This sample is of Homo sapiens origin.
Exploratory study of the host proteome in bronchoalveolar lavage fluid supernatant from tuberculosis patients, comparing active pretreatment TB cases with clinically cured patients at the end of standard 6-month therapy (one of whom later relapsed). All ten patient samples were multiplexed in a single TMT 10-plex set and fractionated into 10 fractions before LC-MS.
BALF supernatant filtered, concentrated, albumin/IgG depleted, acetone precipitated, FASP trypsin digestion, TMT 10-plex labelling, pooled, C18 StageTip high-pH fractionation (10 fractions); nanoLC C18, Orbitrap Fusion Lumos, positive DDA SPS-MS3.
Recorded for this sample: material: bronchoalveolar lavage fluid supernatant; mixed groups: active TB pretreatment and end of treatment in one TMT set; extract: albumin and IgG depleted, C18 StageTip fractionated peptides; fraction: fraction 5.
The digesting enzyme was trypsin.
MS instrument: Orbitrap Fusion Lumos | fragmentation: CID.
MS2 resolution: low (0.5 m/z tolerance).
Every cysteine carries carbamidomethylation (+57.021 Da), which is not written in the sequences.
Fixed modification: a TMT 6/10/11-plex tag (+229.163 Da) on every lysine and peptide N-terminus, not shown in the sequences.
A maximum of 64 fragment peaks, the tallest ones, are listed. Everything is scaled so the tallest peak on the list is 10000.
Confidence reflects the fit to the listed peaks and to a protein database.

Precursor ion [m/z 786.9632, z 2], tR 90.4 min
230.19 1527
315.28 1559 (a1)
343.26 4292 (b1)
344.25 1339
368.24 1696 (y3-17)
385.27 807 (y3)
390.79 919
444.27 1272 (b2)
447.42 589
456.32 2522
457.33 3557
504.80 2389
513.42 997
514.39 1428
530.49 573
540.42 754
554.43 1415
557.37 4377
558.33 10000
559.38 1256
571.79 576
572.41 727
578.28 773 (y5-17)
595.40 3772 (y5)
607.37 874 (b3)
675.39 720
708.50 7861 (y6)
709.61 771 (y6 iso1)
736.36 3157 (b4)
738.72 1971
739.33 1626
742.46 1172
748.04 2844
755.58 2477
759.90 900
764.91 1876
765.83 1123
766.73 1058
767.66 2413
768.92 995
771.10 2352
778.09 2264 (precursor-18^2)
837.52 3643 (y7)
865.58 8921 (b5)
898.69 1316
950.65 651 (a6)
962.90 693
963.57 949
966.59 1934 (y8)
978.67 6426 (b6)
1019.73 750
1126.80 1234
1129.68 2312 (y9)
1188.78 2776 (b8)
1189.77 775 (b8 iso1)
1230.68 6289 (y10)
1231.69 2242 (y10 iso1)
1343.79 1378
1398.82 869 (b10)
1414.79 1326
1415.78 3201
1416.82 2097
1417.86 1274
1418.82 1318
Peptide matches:
1. ITYEEIPLPIR [99%]
PTMs: only the fixed ones
Precursor error: -0.5 ppm
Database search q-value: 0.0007
Taxon: Homo sapiens